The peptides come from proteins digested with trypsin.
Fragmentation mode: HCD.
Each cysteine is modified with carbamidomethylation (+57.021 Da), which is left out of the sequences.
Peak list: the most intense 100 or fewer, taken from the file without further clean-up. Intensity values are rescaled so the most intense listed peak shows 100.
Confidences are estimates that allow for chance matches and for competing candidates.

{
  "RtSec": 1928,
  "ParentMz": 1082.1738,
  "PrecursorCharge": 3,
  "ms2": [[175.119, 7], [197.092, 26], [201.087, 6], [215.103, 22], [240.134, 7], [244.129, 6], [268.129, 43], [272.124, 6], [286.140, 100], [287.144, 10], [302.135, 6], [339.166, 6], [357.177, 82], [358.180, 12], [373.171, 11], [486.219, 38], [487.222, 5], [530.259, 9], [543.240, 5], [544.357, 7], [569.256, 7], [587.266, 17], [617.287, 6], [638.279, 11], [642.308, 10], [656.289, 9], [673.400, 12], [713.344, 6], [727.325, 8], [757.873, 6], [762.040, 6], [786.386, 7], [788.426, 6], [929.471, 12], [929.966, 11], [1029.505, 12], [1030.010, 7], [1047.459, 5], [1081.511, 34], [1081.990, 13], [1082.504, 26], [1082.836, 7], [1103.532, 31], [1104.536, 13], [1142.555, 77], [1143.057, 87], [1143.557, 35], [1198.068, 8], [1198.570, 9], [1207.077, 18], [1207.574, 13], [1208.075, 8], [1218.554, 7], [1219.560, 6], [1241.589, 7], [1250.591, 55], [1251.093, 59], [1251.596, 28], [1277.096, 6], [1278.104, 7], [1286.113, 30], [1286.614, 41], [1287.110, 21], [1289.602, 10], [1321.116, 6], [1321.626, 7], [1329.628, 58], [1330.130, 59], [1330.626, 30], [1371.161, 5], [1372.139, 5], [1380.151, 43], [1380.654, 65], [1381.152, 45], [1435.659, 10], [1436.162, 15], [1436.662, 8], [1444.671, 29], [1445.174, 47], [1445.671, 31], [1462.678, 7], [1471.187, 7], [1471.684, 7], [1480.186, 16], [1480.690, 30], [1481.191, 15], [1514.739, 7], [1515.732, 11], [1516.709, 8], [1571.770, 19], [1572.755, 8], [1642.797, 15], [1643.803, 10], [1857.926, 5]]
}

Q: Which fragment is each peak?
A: {"175.119": "y1+", "197.092": "b2-H2O+", "201.087": "int AE", "215.103": "b2+", "244.129": "int TAA", "268.129": "b3-H2O+", "272.124": "int AAE", "286.140": "b3+", "287.144": "b3+ 13C", "302.135": "int AET", "339.166": "b4-H2O+", "357.177": "b4+", "358.180": "b4+ 13C", "373.171": "int TAAE", "486.219": "b5+", "487.222": "b5+ 13C", "544.357": "y5+", "569.256": "b6-H2O+", "587.266": "b6+", "642.308": "int PEAESK", "656.289": "b7-H2O+", "673.400": "y6+", "727.325": "b8-H2O+", "757.873": "y14++", "786.386": "y15++", "788.426": "y7+", "929.471": "y18++", "929.966": "y18++ 13C", "1029.505": "y20++", "1030.010": "y20++ 13C", "1103.532": "y10+", "1104.536": "y10+ 13C", "1142.555": "y22++", "1143.057": "y22++ 13C", "1143.557": "y22++ 13C2", "1198.068": "y23-H2O++", "1198.570": "y23-H2O++ 13C", "1207.077": "y23++", "1207.574": "y23++ 13C", "1208.075": "y23++ 13C2", "1218.554": "y11+", "1219.560": "y11+ 13C", "1241.589": "y24-H2O++", "1250.591": "y24++", "1251.093": "y24++ 13C", "1251.596": "y24++ 13C2", "1277.096": "y25-H2O++", "1286.113": "y25++", "1286.614": "y25++ 13C", "1287.110": "y25++ 13C2", "1289.602": "y12+", "1321.116": "y26-NH3++", "1321.626": "y26-NH3++ 13C", "1329.628": "y26++", "1330.130": "y26++ 13C", "1330.626": "y26++ 13C2", "1380.151": "y27++", "1380.654": "y27++ 13C", "1381.152": "y27++ 13C2", "1435.659": "y28-H2O++", "1436.162": "y28-H2O++ 13C", "1436.662": "y28-H2O++ 13C2", "1444.671": "y28++", "1445.174": "y28++ 13C", "1445.671": "y28++ 13C2", "1471.187": "y29-H2O++", "1471.684": "y29-H2O++ 13C", "1480.186": "y29++", "1480.690": "y29++ 13C", "1481.191": "y29++ 13C2", "1514.739": "y14+", "1515.732": "y14+ 13C", "1571.770": "y15+", "1642.797": "y16+", "1643.803": "y16+ 13C", "1857.926": "y18+"}

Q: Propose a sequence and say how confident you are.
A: (+42.01)-ATAAETSASEPEAESKAGPKADGEEDEVKAAR
Reliability: 0.99
Other contenders: none close

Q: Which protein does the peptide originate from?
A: Spliceosome associated factor 3, U4/U6 recycling protein (SART3, Q15020), residues 2 to 33.

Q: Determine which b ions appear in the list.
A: b2, b3, b4, b5 and b6.